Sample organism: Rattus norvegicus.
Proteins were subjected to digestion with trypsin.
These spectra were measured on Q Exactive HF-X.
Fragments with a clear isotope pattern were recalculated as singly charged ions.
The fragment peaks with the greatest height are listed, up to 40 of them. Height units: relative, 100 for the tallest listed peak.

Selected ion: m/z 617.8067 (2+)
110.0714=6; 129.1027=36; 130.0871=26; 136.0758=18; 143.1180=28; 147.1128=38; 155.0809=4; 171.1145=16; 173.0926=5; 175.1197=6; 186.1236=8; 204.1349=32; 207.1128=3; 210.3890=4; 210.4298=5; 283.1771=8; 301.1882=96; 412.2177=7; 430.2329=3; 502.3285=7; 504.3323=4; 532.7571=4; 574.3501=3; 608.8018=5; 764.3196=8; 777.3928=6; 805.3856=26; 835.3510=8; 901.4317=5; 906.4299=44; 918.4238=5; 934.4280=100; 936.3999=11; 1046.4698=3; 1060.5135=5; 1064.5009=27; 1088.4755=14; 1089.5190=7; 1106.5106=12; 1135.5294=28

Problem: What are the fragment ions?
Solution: y1-H2O 129.10, y1-NH3 130.09, immonium Y 136.08, a2 143.12, y1 147.11, internal PG 155.08, b2 171.11, y2-H2O 186.12, y2 204.13, y3-H2O 283.18, y3 301.19, y4-H2O 412.22, y4 430.23, y9^2+ 532.76, parent-H2O^2+ 608.80, a7 777.39, b7 805.39, y8 901.43, a8 906.43, b8 934.43, y9 1064.50, y10 1135.53

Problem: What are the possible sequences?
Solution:
#1 VAYERGEEPGK	very strong, 99%

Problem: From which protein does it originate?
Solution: ATP-dependent RNA helicase A (Dhx9, A0A8I6ABZ7), residues 460 to 470.

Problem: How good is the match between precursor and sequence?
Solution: Calc. m/z 617.8068, error -0.1 ppm.

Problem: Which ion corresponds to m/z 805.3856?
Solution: m/z 805.3856 is identified as b7, representing the first 7 residues (VAYERGE), charge 1+.